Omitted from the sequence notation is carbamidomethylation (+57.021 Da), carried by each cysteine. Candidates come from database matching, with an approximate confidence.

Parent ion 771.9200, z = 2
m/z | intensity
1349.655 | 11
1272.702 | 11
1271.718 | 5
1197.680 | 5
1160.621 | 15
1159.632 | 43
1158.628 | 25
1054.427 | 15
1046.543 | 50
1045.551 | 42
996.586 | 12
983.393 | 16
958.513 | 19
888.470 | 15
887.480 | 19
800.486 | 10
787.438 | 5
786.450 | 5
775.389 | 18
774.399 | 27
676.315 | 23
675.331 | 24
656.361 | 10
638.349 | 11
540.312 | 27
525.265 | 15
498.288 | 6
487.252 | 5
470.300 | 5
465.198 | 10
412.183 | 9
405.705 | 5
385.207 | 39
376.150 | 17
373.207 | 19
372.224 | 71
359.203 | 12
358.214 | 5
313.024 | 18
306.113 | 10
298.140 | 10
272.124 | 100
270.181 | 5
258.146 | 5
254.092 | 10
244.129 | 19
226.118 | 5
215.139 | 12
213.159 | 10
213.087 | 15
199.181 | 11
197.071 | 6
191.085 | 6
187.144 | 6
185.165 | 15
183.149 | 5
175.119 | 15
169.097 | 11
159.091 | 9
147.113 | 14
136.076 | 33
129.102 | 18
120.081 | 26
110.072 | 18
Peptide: DGVILSAIVSTDPQK
Reliability: 99%
PTMs: none
Elemental formula: C67H115N17O24
Precursor mass error: -3.0 ppm
Intensity explained: 47%
From protein: Beta,beta-carotene 15,15'-dioxygenase (BCO1, Q9HAY6)
Neutral mass: 1541.825 Da
Matched peaks: y1 147.113; y3 372.224; y4 487.252; y6 675.331; y7 774.399; y8 887.480; y9 958.513; y10 1045.551; y11 1158.628; y12 1271.718; b3 272.124; b4 385.207; b5 498.288; b7 656.361; y1-18 129.102; y2-17 258.146; b7-18 638.349; a3 244.129; a5 470.300; int. VI-28 185.165; int. DP 213.087; int. VI 213.159; int. PQ 226.118; int. GVI 270.181

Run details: The analysed material came from Homo sapiens. Fragmentation technique: HCD.